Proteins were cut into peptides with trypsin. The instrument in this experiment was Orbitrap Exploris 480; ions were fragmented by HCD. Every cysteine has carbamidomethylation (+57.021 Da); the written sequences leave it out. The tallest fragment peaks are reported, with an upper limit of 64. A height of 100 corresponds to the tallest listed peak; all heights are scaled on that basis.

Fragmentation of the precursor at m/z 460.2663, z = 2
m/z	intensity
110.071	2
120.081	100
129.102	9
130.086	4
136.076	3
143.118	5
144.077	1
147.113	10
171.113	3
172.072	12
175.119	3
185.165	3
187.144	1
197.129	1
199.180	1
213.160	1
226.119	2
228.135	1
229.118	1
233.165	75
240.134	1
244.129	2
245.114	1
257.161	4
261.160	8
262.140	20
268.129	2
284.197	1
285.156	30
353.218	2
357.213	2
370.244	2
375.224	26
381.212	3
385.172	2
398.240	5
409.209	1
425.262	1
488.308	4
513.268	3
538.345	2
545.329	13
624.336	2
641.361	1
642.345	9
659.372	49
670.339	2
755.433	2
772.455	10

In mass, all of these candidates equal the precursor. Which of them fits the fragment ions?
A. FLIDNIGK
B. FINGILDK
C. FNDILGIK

FINGILDK, listed as B. b and y ions matched: 4 for A, 8 for B and 2 for C.

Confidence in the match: 99%
Peaks accounted for: 120.081: imm(F), 129.102: y1-H2O, 130.086: y1-NH3, 143.118: int. GI-CO, 144.077: int. NG-CO, 147.113: y1, 171.113: int. GI, 172.072: int. NG, 228.135: int. IN, 229.118: int. LD, 233.165: a2, 244.129: y2-H2O, 245.114: y2-NH3, 261.160: b2, 262.140: y2, 284.197: int. GIL, 285.156: int. ING, 357.213: y3-H2O, 375.224: y3, 398.240: int. INGI, 488.308: y4, 545.329: y5, 641.361: b6-NH3, 642.345: y6-NH3, 659.372: y6, 755.433: y7-NH3, 772.455: y7